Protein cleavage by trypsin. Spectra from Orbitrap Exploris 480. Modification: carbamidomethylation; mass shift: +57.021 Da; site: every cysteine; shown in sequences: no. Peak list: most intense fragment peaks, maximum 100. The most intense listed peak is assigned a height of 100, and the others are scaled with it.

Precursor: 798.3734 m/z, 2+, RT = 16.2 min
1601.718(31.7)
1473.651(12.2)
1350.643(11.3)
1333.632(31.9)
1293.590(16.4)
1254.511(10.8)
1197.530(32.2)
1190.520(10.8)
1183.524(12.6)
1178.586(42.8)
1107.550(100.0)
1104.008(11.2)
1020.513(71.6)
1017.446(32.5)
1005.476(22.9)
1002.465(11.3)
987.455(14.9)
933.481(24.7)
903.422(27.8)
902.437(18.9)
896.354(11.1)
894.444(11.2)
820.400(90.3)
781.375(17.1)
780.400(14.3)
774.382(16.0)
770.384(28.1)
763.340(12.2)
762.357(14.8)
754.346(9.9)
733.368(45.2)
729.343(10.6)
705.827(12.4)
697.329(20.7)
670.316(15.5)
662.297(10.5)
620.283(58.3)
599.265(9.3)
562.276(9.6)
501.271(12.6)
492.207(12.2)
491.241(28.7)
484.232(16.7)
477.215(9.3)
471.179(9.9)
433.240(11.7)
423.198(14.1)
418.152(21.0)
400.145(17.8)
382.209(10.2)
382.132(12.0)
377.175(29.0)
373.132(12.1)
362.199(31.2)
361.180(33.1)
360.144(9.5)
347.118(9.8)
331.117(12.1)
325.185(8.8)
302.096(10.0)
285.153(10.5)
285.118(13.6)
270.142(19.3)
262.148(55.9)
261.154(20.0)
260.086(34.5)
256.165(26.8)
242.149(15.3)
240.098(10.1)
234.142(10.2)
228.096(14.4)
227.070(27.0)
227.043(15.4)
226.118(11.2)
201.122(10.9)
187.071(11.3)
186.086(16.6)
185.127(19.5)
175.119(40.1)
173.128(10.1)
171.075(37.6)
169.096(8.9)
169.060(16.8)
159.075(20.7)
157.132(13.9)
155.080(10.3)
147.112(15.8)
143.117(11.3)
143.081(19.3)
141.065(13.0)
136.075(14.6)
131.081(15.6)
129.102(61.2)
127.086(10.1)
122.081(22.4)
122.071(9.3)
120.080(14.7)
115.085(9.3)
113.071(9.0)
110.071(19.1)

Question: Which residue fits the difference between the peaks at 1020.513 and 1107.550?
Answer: A residue mass of 87.032, that of serine (S), matches the observed gap of 87.037.

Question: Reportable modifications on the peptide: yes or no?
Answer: None to report.

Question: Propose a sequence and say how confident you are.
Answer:
#1 ASSGDASSLSIEETNK: almost certain

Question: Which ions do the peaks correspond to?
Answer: 129.102 is y1-18; 131.081 is a2; 141.065 is b2-18; 147.112 is y1; 159.075 is b2; 228.096 is b3-18; 260.086 is SGD internal; 261.154 is y2; 285.118 is b4-18; 347.118 is SSGD internal; 362.199 is y3; 400.145 is b5-18; 418.152 is b5; 471.179 is b6-18; 491.241 is y4; 620.283 is y5; 733.368 is y6; 754.346 is y15-17^2; 820.400 is y7; 933.481 is y8; 1020.513 is y9; 1107.550 is y10; 1178.586 is y11; 1350.643 is y13